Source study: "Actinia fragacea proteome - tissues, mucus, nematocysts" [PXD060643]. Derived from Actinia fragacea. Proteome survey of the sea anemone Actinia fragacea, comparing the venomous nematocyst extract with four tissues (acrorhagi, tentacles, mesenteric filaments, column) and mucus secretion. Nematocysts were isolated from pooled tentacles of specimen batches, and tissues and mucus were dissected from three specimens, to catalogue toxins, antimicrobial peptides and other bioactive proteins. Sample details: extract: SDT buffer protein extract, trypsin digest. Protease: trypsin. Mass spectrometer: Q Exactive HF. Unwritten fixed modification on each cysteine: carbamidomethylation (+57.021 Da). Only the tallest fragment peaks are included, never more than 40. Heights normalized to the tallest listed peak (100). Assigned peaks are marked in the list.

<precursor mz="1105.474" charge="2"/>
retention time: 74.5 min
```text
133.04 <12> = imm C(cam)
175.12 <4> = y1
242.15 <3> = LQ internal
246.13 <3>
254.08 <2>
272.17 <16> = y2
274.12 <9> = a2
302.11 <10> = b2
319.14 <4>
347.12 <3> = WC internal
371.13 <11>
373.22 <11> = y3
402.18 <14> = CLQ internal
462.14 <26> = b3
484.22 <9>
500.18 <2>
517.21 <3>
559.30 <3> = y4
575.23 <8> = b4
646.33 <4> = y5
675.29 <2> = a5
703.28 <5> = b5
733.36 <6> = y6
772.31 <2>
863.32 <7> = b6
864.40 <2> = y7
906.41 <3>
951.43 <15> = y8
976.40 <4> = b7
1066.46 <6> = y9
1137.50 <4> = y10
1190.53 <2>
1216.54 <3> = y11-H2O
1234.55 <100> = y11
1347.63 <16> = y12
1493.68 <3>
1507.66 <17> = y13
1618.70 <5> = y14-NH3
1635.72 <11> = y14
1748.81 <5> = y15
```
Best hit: DWCLQCLPADSMSSWTPR - very high
Intensity explained: 88%; Bonds covered: 16 of 17; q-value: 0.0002; Protein: von Willebrand factor D and EGF domain-containing protein-like (LOC116304055, A0A6P8IRQ8); Residues: 968-985; Order taken from the database: D1-W2